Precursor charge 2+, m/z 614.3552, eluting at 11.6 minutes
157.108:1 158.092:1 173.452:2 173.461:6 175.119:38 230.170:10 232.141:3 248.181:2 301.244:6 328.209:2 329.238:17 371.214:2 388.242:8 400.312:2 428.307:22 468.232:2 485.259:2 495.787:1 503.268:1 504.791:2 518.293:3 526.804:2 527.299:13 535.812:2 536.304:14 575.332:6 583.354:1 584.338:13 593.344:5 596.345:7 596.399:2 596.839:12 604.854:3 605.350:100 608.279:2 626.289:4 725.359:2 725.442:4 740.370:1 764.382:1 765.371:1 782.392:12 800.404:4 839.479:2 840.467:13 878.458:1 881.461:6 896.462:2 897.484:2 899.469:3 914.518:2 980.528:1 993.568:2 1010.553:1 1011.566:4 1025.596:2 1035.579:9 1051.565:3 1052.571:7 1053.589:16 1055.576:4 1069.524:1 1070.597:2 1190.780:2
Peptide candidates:
- (+229.16)-VVPAEDGRR (0.99)
Modifications: a TMT 6/10/11-plex tag on the N-terminus
Formula: C49[13C]4H91N16[15N]O16
Calculated monoisotopic mass: 1226.6934 Da
Share of listed intensity explained: 70%
Cleavages seen: 7 of 8
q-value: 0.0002
From protein: Ras-related protein Rab-3D (RAB3D, O95716)
Location: 144-152
Organism: Homo sapiens
Precursor neutral mass: 1226.696 Da
Residues whose order the peaks leave open: P3-A4
Ion assignments: 157.108 -> y1-H2O; 158.092 -> y1-NH3; 175.119 -> y1; 230.170 -> intact tag; 301.244 -> a1; 329.238 -> b1; 371.214 -> y3-NH3; 388.242 -> y3; 400.312 -> a2; 428.307 -> b2; 485.259 -> y4-H2O; 503.268 -> y4; 518.293 -> b8-H2O^2; 527.299 -> b8^2; 596.399 -> b4; 605.350 -> p-H2O^2; 626.289 -> internal PAEDGR; 725.442 -> b5; 782.392 -> y7-H2O; 800.404 -> y7; 840.467 -> b6; 881.461 -> y8-H2O; 897.484 -> b7; 899.469 -> y8; 1025.596 -> a8; 1035.579 -> b8-H2O; 1053.589 -> b8

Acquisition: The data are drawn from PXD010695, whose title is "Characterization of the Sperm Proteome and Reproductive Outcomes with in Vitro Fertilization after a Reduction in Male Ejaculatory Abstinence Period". Derived from Homo sapiens. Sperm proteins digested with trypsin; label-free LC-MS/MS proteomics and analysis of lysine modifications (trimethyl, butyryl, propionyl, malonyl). Experimental condition: material: sperm from semen; clinical group: normal. The sample was digested using trypsin. How were the spectra acquired? On Orbitrap Fusion, using HCD.